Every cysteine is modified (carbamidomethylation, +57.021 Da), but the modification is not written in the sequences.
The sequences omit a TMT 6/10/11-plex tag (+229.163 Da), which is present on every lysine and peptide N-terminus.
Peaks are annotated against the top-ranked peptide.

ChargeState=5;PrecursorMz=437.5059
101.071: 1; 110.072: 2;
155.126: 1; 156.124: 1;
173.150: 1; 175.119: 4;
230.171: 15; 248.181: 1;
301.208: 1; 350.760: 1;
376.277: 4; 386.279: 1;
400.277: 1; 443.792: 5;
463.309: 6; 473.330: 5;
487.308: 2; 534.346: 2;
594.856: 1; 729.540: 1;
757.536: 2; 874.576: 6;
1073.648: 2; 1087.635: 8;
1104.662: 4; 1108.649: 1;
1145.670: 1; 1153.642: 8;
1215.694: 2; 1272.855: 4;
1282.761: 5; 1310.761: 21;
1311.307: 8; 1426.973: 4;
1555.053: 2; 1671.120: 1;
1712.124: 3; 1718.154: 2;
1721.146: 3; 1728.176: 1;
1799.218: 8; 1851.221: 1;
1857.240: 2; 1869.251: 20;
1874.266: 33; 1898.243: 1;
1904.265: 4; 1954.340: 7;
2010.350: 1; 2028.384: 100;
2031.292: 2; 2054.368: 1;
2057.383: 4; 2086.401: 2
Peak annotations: 376.277: y1 +K, 473.330: y2 +P, 1426.973: y7, 301.208: b1 +A, 400.277: b2 +V, 757.536: b3 +K, 729.540: a3, 230.171: tag ion
Candidate peptides:
1) AVKPKAAKPK (0.90)
Precursor mass error: +1.3 ppm
Matched intensity: 10%
Bond coverage: 5 of 9
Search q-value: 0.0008
Measured neutral mass: 2182.493 Da
Order not shown by the fragments: P4-K8

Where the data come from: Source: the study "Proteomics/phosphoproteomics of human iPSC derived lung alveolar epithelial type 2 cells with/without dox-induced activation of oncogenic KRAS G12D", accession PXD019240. The biological source of the sample is Homo sapiens. The sample: strain: iPSC line with NKX2-1 GFP and SFTPC tdTomato reporters; material: iPSC-derived alveolar epithelial type 2 cells; genotype: doxycycline-inducible KRAS G12D in AAVS1; extract: whole proteome; tmt mix: doxycycline vs vehicle. Digested with trypsin. Tandem mass spectra were obtained on Q Exactive HF-X. Multiply charged fragments may be listed at their singly charged m/z, since the data were charge-deconvoluted.